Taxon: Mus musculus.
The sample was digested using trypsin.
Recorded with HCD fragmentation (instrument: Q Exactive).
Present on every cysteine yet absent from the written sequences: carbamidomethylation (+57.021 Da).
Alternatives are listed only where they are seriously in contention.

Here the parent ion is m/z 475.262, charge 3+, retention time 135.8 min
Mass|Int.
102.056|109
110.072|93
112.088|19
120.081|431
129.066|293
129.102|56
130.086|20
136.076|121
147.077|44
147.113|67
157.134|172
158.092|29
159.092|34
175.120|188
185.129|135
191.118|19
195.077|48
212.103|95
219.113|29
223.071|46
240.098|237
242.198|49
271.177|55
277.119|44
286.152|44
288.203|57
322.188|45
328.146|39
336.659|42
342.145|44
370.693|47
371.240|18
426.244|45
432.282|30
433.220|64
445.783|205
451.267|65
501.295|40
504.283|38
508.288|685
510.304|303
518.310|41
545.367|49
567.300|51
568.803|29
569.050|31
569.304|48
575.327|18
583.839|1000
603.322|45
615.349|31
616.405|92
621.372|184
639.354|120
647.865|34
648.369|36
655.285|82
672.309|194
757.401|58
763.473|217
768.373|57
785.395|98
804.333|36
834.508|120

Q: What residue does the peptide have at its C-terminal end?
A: It is arginine (R).

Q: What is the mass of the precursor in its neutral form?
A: Multiplying (m/z − 1.00728) by 3 gives a neutral mass of 1422.764 Da.

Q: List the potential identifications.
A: {"EQFERILGYIR": "99%"}

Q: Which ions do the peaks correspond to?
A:
| m/z | ion |
|---|---|
| 102.056 | a1 |
| 112.088 | imm R-NH3 |
| 120.081 | imm F |
| 136.076 | imm Y |
| 158.092 | y1-NH3 |
| 175.120 | y1 |
| 240.098 | b2-H2O |
| 271.177 | y2-NH3 |
| 277.119 | int. FE |
| 286.152 | int. ER |
| 288.203 | y2 |
| 336.659 | b5-H2O^2 |
| 433.220 | int. FER |
| 445.783 | y7^2 |
| 451.267 | y3 |
| 501.295 | y8-H2O^2 |
| 508.288 | y4 |
| 510.304 | y8^2 |
| 575.327 | y9-NH3^2 |
| 583.839 | y9^2 |
| 621.372 | y5 |
| 639.354 | y10-NH3^2 |
| 647.865 | y10^2 |
| 648.369 | y10^2 iso1 |
| 672.309 | b5-H2O |
| 785.395 | b6-H2O |
Probable second peptide in the scan: IAFAITAIK (2+), giving y1 147.113, b2 185.129, y4 432.282, y5 545.367, y6 616.405, y7 763.473, y8 834.508